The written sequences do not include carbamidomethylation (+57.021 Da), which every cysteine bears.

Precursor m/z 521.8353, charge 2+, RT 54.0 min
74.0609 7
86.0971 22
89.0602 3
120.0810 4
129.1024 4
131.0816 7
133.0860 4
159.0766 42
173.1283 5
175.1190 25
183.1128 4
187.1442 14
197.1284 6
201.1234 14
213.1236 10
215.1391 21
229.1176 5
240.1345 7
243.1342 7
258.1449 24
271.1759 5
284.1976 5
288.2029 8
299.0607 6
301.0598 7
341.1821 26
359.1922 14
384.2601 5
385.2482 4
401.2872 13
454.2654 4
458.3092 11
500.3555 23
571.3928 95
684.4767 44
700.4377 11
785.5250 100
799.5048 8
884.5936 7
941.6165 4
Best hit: TGVTIAVLLR
How sure: secure
Chemical formula: C47H87N13O13 | Mass error: +1.4 ppm | Cleavages seen: 9 of 9 | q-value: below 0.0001 | Species: Frankia alni
Interpreted peaks: y1 at 175.1190; y2 at 288.2029; y3 at 401.2872; y4 at 500.3555; y5 at 571.3928; y6 at 684.4767; y7 at 785.5250; y8 at 884.5936; y9 at 941.6165; b2 at 159.0766; b3 at 258.1449; b4 at 359.1922; y2-NH3 at 271.1759; y3-NH3 at 384.2601; b3-H2O at 240.1345; b4-H2O at 341.1821; b5-H2O at 454.2654; a1 at 74.0609; a2 at 131.0816; int(VT-CO) at 173.1283; int(VT-H2O) at 183.1128; int(TI-CO) at 187.1442; int(TI-H2O) at 197.1284; int(VT) at 201.1234; int(TI) at 215.1391; int(IAV) at 284.1976; imm L/I at 86.0971

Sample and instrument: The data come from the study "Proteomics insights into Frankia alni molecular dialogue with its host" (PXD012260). The sample was taken from Frankia alni ACN14a. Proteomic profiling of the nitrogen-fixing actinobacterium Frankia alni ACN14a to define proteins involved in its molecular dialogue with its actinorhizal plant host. The sample: strain: ACN14a. Protein cleavage by trypsin. Run on Q Exactive.